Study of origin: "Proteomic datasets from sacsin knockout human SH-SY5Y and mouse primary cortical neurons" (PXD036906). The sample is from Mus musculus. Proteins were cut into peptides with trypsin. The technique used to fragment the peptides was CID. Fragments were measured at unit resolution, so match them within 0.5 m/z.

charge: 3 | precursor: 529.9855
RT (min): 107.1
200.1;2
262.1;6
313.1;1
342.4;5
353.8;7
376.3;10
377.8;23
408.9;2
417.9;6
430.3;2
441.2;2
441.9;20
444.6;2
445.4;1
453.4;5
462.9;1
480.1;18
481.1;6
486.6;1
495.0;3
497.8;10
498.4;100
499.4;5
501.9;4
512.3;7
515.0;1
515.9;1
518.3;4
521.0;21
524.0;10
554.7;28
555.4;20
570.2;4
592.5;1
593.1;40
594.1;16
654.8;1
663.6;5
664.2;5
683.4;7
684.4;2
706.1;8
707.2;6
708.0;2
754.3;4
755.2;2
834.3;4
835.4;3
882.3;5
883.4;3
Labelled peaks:
262.1: y2
353.8: y5++
377.8: b6++
417.9: y6++
441.9: b7++
480.1: y3
481.1: y3 M+1
498.4: b8++
524.0: prec-H2O+++
554.7: b9++
570.2: b4
593.1: y4
594.1: y4 M+1
683.4: b5
684.4: b5 M+1
706.1: y5
754.3: b6
755.2: b6 M+1
834.3: y6
835.4: y6 M+1
882.3: b7
883.4: b7 M+1
Top hit: [+229.1629]-ALGVLAQLIW[+31.9898]SR (confidence 0.90)
Calculated monoisotopic mass: 1586.9347 Da; Mass error: -0.0 ppm; Share of listed intensity explained: 71%; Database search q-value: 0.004; Protein's organism: Mus musculus; Residues the ladder does not order: A1-V4, S11-R12